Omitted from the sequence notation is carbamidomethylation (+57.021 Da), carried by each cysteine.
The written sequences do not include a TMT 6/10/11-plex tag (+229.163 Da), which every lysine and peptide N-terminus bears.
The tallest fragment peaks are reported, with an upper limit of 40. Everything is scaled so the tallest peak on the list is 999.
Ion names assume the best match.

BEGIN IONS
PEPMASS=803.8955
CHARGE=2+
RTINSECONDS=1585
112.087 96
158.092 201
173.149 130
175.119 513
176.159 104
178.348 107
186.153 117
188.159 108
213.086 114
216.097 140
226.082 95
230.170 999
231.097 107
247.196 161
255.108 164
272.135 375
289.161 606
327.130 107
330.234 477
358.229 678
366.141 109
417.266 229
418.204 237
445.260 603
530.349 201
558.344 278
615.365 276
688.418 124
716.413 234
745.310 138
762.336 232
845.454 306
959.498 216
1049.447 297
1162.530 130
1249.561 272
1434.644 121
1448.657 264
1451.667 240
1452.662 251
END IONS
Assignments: 175.119 [y1+ +R]; 289.161 [y2+ +N]; 418.204 [y3+ +E]; 762.336 [y6+ +NTE]; 1049.447 [y9+ +GTE]; 1162.530 [y10+ +I]; 1249.561 [y11+ +S]; 358.229 [b1+ +Q]; 445.260 [b2+ +S]; 558.344 [b3+ +I]; 615.365 [b4+ +G]; 716.413 [b5+ +T]; 845.454 [b6+ +E]; 959.498 [b7+ +N]; 158.092 [y1-NH3+]; 272.135 [y2-NH3+]; 745.310 [y6-NH3+]; 330.234 [a1+]; 417.266 [a2+]; 530.349 [a3+]; 688.418 [a5+]; 213.086 [int. TE-H2O]; 216.097 [int. NT]; 231.097 [int. TE]; 112.087 [imm(R-NH3)]; 230.170 [tag ion]
Plausible peptides:
  QSIGTENTEENR [secure, 99%]
PTMs: only the fixed ones | Molecular formula: C61[13C]4H108N19[15N]O27 | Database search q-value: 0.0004

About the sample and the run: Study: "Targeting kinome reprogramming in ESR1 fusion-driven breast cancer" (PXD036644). Species listed for the study: Homo sapiens and Mus musculus. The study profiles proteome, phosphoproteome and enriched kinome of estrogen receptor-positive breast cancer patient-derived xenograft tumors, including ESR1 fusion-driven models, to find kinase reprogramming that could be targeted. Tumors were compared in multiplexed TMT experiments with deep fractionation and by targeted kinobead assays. The digesting enzyme was trypsin. Acquired on LTQ Orbitrap with HCD.